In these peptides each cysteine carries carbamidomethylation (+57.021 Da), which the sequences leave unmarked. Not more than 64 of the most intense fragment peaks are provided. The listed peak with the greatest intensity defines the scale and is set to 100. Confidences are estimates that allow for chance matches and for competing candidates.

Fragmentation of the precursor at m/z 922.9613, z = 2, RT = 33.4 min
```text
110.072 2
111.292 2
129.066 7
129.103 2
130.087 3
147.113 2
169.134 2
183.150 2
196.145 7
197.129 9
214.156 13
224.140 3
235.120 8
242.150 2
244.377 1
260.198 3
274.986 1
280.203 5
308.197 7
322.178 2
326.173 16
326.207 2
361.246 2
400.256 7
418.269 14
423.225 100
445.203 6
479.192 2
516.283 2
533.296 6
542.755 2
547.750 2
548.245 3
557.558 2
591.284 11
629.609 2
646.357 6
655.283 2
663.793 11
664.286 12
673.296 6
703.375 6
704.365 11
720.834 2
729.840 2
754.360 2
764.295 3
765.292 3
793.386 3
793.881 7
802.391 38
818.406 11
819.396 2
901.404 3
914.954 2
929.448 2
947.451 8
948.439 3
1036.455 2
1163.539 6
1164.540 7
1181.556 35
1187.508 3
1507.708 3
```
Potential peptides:
  QIPPLDPHENGNN(+0.98)GTIK (confidence 98%)
PTMs: deamidation on N13
Elemental formula: C79H125N23O28
Precursor error: +0.9 ppm
Intensity explained: 74%
Neutral mass: 1843.908 Da
Residues the ladder does not order: Q1-I2, P3-D6, G11-N12
Interpreted peaks:
- immonium H, 110.072
- y1-H2O, 129.103
- y1-NH3, 130.087
- y1, 147.113
- a2, 214.156
- b2-H2O, 224.140
- internal PH, 235.120
- b2, 242.150
- y2, 260.198
- internal IPP, 308.197
- b3-NH3, 322.178
- internal PLD, 326.173
- y3, 361.246
- y4-H2O, 400.256
- y4, 418.269
- internal PPLD, 423.225
- internal DPHE, 479.192
- y5, 533.296
- y10^2+, 542.755
- y11^2+, 591.284
- b6-H2O, 646.357
- y7, 704.365
- y15-H2O^2+, 793.386
- y15-NH3^2+, 793.881
- y15^2+, 802.391
- y8, 818.406
- y9-H2O, 929.448
- y9, 947.451
- y11-H2O, 1163.539
- y11-NH3, 1164.540
- y11, 1181.556

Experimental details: Source species: Homo sapiens. Enzymatic digestion was performed using trypsin. How were the ions fragmented? By HCD.